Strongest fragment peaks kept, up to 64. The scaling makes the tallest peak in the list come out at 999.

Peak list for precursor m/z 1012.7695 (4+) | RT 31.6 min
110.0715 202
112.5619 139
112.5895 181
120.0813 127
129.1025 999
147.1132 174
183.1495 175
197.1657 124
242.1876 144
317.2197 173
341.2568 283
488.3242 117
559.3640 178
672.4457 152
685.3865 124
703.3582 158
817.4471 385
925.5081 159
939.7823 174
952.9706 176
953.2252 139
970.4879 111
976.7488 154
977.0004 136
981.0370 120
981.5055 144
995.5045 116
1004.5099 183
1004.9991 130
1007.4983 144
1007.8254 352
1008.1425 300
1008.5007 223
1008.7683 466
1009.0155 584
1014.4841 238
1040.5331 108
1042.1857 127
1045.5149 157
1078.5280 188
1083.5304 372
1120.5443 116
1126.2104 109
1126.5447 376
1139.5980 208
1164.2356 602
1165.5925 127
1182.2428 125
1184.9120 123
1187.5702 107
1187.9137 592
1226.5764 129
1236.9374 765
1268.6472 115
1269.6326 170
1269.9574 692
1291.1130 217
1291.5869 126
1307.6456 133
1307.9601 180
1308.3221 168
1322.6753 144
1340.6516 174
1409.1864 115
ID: KIVFALENLGFHVEASHHEVAEGQHEVDFKFADAVK - strong, 90%
Formula: C185H275N49O54 | Share of listed intensity explained: 42% | Bonds covered: 15 of 35 | Species: Methanococcus maripaludis | Neutral mass: 4047.049 Da
Explained peaks: [(110.0715, "imm H"), (112.5895, "b2-H2O 2+"), (120.0813, "imm F"), (129.1025, "y1-H2O"), (147.1132, "y1"), (242.1876, "b2"), (317.2197, "y3"), (341.2568, "b3"), (488.3242, "b4"), (559.3640, "b5"), (672.4457, "b6"), (685.3865, "b12 2+"), (703.3582, "y12 2+"), (925.5081, "y8"), (970.4879, "b26 3+"), (1007.4983, "y27 3+"), (1007.8254, "y27 3+ 13C"), (1008.5007, "p-NH3 4+"), (1040.5331, "y9"), (1078.5280, "y19 2+"), (1126.2104, "y30 3+"), (1126.5447, "y30 3+ 13C"), (1139.5980, "y10"), (1187.5702, "y32 3+"), (1268.6472, "y11"), (1269.6326, "y34 3+"), (1269.9574, "y34 3+ 13C")]

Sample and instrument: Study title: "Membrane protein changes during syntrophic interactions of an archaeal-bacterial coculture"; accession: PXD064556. Organisms in this study: Nitratidesulfovibrio vulgaris str. Hildenborough and Methanococcus maripaludis S2. Experimental condition: treatment: monoculture; material: whole cells; medium: CCMA medium, anaerobic, 37 °C; time: stationary phase. enzyme=trypsin. Instrument: Orbitrap Exploris 480, HCD.